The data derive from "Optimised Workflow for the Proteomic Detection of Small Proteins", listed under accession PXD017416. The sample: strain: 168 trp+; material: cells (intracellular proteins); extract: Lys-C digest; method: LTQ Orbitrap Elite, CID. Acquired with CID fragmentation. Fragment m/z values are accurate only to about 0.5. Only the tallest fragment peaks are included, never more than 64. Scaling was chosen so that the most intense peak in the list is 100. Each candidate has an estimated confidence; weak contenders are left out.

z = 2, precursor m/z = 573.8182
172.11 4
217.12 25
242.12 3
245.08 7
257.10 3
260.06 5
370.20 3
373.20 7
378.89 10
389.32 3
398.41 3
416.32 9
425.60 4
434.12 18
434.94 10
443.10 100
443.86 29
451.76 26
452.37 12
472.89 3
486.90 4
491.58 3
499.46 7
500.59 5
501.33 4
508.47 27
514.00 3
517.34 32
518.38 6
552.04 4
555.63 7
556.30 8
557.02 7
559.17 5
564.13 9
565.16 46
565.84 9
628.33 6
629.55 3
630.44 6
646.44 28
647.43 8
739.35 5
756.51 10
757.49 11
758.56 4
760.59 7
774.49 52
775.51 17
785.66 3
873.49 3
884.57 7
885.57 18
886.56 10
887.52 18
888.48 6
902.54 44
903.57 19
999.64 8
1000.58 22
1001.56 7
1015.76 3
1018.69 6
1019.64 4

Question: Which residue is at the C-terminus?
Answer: Lysine (K).

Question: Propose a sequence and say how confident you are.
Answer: MIQQETRLK
Match confidence: 0.99

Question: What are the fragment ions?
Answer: 774.49 y6, 565.16 precursor-H2O++, 902.54 y7, 517.34 y4, 646.44 y5, 508.47 y8++, 451.76 y7++, 217.12 a2, 1000.58 b8, 903.57 y7 13C, 885.57 y7-NH3, 887.52 b7, 775.51 y6 13C, 757.49 y6-NH3, 886.56 y7-NH3 13C, 756.51 y6-H2O, 378.89 y6-H2O++, 416.32 y3, 647.43 y5 13C, 884.57 y7-H2O, 373.20 b3, 245.08 b2, 1001.56 b8 13C, 888.48 b7 13C, 518.38 y4 13C, 630.44 b5, 628.33 y5-H2O, 501.33 b4, 758.56 y6-NH3 13C, 1015.76 y8, 398.41 y3-H2O